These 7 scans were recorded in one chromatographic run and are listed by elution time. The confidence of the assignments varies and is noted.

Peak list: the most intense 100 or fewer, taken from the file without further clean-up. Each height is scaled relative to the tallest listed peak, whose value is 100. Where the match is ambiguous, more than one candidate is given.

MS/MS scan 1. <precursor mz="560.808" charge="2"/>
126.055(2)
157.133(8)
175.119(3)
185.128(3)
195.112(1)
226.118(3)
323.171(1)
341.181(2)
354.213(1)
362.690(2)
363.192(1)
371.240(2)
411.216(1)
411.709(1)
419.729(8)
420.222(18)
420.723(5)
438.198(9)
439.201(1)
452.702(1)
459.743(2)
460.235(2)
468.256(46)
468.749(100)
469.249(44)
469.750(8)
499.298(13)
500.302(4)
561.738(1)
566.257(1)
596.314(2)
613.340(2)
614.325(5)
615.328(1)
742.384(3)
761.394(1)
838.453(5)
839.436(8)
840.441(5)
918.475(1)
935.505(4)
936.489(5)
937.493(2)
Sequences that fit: {"ALPPQN(+0.98)GAPVR": 0.90, "ALPPQ(+0.98)NGAPVR": 0.10}
Too few site-determining ions to place the modification firmly.
Share of listed intensity explained: 76%
Protein's organism: Escherichia coli
Matched peaks (first sequence): 175.119 y1+, 371.240 y3+, 499.298 y5+, 614.325 y6+, 742.384 y7+, 839.436 y8+, 420.222 y8++, 936.489 y9+, 468.749 y9++, 185.128 b2+, 354.213 y3-NH3+, 411.709 y8-NH3++, 460.235 y9-NH3++, 157.133 a2+, 195.112 PP internal, 226.118 PQ internal, 323.171 PPQ internal, 438.198 PPQN(+0.98) internal, 566.257 PPQN(+0.98)GA internal, 420.723 y8++ isotope, 439.201 PPQN(+0.98) internal isotope, 469.249 y9++ isotope, 469.750 y9++ 2nd isotope, 500.302 y5+ isotope, 615.328 y6+ isotope, 840.441 y8+ isotope, 937.493 y9+ isotope

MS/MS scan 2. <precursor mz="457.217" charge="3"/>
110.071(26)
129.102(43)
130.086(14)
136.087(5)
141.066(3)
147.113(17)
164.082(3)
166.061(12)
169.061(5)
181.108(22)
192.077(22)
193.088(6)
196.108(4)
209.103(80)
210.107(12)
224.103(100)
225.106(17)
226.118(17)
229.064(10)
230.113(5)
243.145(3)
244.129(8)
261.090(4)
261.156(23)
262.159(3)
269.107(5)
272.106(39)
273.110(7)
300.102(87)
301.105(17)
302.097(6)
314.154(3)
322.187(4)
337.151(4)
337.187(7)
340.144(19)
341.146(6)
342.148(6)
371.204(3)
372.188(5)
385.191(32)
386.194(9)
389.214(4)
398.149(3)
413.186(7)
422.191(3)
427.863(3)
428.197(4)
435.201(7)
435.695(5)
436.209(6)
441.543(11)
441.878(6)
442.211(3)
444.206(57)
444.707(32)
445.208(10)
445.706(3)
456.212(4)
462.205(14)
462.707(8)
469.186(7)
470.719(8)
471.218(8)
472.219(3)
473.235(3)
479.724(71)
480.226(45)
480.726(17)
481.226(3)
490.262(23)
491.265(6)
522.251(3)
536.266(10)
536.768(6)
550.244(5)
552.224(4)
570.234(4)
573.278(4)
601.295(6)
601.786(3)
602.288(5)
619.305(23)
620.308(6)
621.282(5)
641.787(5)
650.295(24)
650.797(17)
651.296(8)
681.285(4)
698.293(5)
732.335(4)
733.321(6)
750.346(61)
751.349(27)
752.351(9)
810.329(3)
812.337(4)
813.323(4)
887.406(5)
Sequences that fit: no confident match

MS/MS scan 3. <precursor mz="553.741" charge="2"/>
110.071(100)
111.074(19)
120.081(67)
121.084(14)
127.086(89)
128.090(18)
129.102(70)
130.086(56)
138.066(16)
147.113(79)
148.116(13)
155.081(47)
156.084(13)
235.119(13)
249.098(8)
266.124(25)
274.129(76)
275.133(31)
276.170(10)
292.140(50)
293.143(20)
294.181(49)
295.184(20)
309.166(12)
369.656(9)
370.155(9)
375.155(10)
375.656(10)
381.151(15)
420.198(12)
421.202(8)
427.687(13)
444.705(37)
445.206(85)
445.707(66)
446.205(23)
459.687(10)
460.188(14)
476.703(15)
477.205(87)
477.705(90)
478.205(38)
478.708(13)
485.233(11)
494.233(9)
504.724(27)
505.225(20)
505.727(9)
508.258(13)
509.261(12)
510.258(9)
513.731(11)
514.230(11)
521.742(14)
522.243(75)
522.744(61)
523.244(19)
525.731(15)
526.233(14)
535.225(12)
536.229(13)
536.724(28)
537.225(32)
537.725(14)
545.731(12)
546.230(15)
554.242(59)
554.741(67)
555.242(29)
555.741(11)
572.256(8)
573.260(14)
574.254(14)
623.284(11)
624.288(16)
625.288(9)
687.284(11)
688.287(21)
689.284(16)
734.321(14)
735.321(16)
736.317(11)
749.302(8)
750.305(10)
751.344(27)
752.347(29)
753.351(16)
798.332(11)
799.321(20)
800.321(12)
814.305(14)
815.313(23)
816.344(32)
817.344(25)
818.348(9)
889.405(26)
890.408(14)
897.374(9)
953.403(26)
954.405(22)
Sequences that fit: {"GPHQDMM(+15.99)FK": 0.80, "GPHQDM(+15.99)MFK": 0.20}
Too few site-determining ions to place the modification firmly.
Protein's organism: Escherichia coli
Matched peaks (first sequence): 147.113 y1+, 294.181 y2+, 572.256 y4+, 687.284 y5+, 476.703 y7++, 155.081 b2+, 292.140 b3+, 420.198 b4+, 535.225 b5+, 129.102 y1-H2O+, 130.086 y1-NH3+, 276.170 y2-H2O+, 508.258 y4-CH4SO+, 554.242 y4-H2O+, 623.284 y5-CH4SO+, 751.344 y6-CH4SO+, 444.705 y7-CH4SO++, 274.129 b3-H2O+, 749.302 b7-CH4SO+, 127.086 a2+, 521.742 prec-CH4SO++, 381.151 HQD internal, 478.205 PHQD internal, 110.071 Imm-H, 120.081 Imm-F, 111.074 Imm-H isotope, 121.084 Imm-F isotope, 128.090 a2+ isotope, 148.116 y1+ isotope, 156.084 b2+ isotope, 275.133 b3-H2O+ isotope, 293.143 b3+ isotope, 295.184 y2+ isotope, 555.242 y4-H2O+ isotope

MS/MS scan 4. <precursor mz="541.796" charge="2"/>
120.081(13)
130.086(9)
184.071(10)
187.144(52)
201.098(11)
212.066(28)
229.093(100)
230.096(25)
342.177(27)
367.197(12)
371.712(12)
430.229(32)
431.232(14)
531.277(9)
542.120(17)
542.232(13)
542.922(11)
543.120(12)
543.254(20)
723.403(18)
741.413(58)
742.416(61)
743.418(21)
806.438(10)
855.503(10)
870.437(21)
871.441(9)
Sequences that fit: {"NNLPLTPADK": 0.90}
Share of listed intensity explained: 52%
Protein's organism: Escherichia coli
Matched peaks: 430.229 y4+, 531.277 y5+, 741.413 y7+, 229.093 b2+, 342.177 b3+, 130.086 y1-NH3+, 723.403 y7-H2O+, 212.066 b2-NH3+, 201.098 a2+, 230.096 b2+ isotope, 431.232 y4+ isotope

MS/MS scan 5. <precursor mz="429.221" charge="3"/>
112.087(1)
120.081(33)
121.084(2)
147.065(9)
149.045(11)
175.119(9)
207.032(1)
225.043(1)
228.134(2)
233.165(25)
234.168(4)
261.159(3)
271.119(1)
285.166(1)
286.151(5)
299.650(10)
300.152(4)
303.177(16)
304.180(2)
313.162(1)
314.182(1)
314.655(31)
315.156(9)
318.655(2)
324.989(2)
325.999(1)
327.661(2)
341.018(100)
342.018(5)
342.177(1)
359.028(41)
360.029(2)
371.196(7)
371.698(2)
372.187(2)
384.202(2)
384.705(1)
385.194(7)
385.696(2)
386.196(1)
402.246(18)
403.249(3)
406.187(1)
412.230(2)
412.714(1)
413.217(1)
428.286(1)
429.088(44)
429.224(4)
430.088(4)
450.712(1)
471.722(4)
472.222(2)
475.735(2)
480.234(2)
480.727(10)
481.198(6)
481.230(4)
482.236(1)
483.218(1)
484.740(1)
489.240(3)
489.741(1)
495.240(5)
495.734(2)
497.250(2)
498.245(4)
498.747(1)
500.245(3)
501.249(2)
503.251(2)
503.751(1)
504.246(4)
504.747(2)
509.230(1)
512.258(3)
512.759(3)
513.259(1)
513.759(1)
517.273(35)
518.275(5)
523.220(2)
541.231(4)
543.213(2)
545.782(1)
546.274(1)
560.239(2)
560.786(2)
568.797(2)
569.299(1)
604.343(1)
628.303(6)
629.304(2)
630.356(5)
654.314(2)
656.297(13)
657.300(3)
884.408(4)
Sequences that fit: {"FIGSGGILDVQR plus an aluminium ion in place of three protons (+23.958 Da), site not determined": 0.90}
Protein's organism: Escherichia coli
Matched peaks: 175.119 y1+, 303.177 y2+, 402.246 y3+, 541.231 y4+, 271.119 y4++, 654.314 y5+, 327.661 y5++, 384.202 y6++, 412.714 y7++, 484.740 y9++, 261.159 b2+, 884.408 b9+, 285.166 y2-H2O+, 286.151 y2-NH3+, 523.220 y4-H2O+, 318.655 y5-H2O++, 475.735 y9-H2O++, 504.246 y10-H2O++, 560.786 y11-H2O++, 233.165 a2+, 228.134 GGI internal, 112.087 Imm-R-NH3, 120.081 Imm-F, 121.084 Imm-F isotope, 234.168 a2+ isotope, 304.180 y2+ isotope, 384.705 y6++ isotope, 403.249 y3+ isotope, 413.217 y7++ isotope, 504.747 y10-H2O++ isotope

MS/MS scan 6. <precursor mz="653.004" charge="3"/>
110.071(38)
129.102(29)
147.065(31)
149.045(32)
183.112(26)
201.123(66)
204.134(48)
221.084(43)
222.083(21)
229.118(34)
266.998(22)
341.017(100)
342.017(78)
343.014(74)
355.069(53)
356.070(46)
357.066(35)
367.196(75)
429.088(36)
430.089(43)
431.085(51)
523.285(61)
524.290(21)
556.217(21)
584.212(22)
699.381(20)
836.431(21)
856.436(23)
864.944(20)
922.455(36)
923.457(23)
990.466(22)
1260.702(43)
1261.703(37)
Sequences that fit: {"LDEAMHPLTLMT(-18.01)VGVYGK": 0.30, "LDEAMHPLT(-18.01)LMTVGVYGK": 0.05}
Too few site-determining ions to place the modification firmly.
Matched peaks (first sequence): 204.134 y2+, 367.196 y3+, 523.285 y5+, 836.431 y8+, 1260.702 y12+, 699.381 y13++, 864.944 y16++, 922.455 y17++, 229.118 b2+, 129.102 y1-H2O+, 856.436 y16-NH3++, 990.466 b9-H2O+, 201.123 a2+, 183.112 T(-18.01)V internal, 110.071 Imm-H, 524.290 y5+ isotope, 1261.703 y12+ isotope

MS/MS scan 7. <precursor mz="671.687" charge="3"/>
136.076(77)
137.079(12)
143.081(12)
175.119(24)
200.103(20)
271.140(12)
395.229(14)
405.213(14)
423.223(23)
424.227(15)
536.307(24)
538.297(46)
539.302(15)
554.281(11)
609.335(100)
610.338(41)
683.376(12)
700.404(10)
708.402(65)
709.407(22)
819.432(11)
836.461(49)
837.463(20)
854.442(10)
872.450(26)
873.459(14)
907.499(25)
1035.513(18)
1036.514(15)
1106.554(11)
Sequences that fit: {"QPTLLFN(+0.98)GYAAQVASLYR": 0.75, "Q(+0.98)PTLLFNGYAAQVASLYR": 0.15}
Too few site-determining ions to place the modification firmly.
Protein's organism: Escherichia coli
Matched peaks (first sequence): 175.119 y1+, 538.297 y4+, 609.335 y5+, 708.402 y6+, 836.461 y7+, 907.499 y8+, 700.404 b6+, 872.450 b8+, 1035.513 b9+, 1106.554 b10+, 819.432 y7-NH3+, 423.223 b4-NH3+, 536.307 b5-NH3+, 683.376 b6-NH3+, 854.442 b8-H2O+, 143.081 AA internal, 200.103 AQ internal, 271.140 AAQ internal, 136.076 Imm-Y, 137.079 Imm-Y isotope, 539.302 y4+ isotope, 610.338 y5+ isotope, 709.407 y6+ isotope, 837.463 y7+ isotope, 873.459 b8+ isotope, 1036.514 b9+ isotope

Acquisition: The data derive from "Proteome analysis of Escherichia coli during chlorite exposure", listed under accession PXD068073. Biological source: Escherichia coli. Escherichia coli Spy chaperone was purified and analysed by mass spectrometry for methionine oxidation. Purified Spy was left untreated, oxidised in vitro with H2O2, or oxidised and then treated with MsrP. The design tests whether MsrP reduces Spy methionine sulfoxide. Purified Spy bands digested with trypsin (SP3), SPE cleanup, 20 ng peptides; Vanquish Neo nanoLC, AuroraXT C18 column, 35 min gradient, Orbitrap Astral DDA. Peptides were generated by digestion with trypsin. Instrument of acquisition: Orbitrap Astral.